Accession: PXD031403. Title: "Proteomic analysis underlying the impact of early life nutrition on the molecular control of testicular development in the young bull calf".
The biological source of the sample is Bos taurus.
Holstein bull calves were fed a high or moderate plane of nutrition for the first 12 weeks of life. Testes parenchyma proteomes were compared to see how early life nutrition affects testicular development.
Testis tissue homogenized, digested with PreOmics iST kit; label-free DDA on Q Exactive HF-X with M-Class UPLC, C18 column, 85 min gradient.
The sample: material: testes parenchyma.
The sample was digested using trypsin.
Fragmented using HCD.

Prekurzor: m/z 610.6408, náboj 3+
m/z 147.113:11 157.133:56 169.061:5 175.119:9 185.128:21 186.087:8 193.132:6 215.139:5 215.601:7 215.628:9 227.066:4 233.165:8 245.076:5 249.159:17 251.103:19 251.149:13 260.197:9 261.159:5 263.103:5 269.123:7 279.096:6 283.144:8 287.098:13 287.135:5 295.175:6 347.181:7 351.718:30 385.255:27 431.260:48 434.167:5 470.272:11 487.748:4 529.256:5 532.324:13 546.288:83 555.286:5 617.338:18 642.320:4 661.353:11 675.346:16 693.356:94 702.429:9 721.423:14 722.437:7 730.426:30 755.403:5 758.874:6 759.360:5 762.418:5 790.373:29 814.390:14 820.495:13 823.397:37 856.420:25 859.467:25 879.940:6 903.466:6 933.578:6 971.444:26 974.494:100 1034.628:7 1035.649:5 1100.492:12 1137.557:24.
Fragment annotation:
y1 +K 147.113
y2 +L 260.197
y4 +GN 431.260
y5 +D 546.288
y6 +F 693.356
y6^2 347.181
y7 +Y 856.420
y8 +D 971.444
y9 +E 1100.492
y12^2 +RFL 758.874
y13^2 +E 823.397
y14^2 +L 879.940
b2 +AL 185.128
b4 +ER 470.272
b5 +F 617.338
b6 +L 730.426
b7 +E 859.467
b8 +D 974.494
b8^2 487.748
b9 +Y 1137.557
y5-NH3 529.256
y6-H2O 675.346
y13-H2O^2 814.390
a2 157.133
a6 702.429
int(ED-H2O) 227.066
int(FL-CO) 233.165
int(ED) 245.076
int(DY-CO) 251.103
int(FL) 261.159
int(FD) 263.103
int(DY) 279.096
int(DGN) 287.098
int(FDGN) 434.167
Shortlist:
* ALERFLEDYFDGNLK, probability 99%
Modified residues: none | Elemental formula: C84H124N20O26 | Calculated mass: 1828.8996 Da | Mass error: +0.5 ppm | Cleavages seen: 13 of 14 | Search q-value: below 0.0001 | Observed mass: 1828.901 Da
Probable second peptide in the scan: GQTLVVQFTVK, charge 2, m/z 610.36; its peaks: b2 186.087, b3 287.135, y6 721.423, y7 820.495, y8 933.578, y9 1034.628